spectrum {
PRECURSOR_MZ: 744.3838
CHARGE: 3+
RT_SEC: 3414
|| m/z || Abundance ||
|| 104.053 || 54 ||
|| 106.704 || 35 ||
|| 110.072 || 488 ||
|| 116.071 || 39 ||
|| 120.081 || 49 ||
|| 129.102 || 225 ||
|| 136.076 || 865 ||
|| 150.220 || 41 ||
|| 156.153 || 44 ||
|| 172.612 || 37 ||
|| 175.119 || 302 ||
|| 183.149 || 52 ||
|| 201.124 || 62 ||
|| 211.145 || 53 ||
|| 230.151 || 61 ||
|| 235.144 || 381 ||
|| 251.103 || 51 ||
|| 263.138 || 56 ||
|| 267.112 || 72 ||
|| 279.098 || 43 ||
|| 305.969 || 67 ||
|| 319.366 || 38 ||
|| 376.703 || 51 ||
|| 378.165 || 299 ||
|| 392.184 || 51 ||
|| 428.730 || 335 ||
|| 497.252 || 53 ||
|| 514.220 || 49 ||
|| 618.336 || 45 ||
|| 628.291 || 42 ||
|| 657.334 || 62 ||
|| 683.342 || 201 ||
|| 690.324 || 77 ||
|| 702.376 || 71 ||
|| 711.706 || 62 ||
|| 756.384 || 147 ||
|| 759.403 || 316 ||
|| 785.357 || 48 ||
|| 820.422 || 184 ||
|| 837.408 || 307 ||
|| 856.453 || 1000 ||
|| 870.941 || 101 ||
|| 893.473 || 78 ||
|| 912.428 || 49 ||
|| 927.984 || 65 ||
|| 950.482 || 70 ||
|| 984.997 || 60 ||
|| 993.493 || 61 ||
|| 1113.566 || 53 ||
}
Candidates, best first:
1) VYDLTKFLEEHPGGEEVLR [0.99]
Monoisotopic mass: 2230.1270 Da | Explained intensity: 71% | Bond coverage: 10 of 18 | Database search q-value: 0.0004 | From protein: Cytochrome b5 (CYB5A, P00167) | Residues: 34-52 | Taxon: Homo sapiens | Precursor neutral mass: 2230.130 Da | Order not shown by the fragments: V1-Y2, F7-E10, G14-L18
Annotated peaks: 856.453 y8, 136.076 Imm-Y, 110.072 Imm-H, 235.144 a2, 428.730 y8(2+), 759.403 y7, 175.119 y1, 378.165 b3, 820.422 y14(2+), 756.384 y13(2+), 870.941 y15(2+), 702.376 y6, 230.151 internal TK, 993.493 y9, 984.997 y17(2+), 263.138 b2, 497.252 y9(2+), 251.103 internal YD-CO, 392.184 internal YDL, 120.081 Imm-F, 279.098 internal YD

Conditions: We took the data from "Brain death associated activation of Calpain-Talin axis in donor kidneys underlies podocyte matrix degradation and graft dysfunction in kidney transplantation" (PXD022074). The sample under study is from Homo sapiens. Experimental condition: run type: fraction series; material: kidney cortex biopsy, pooled; fraction: gel slice 22. The protease here was trypsin. The measurements were made on Q Exactive HF.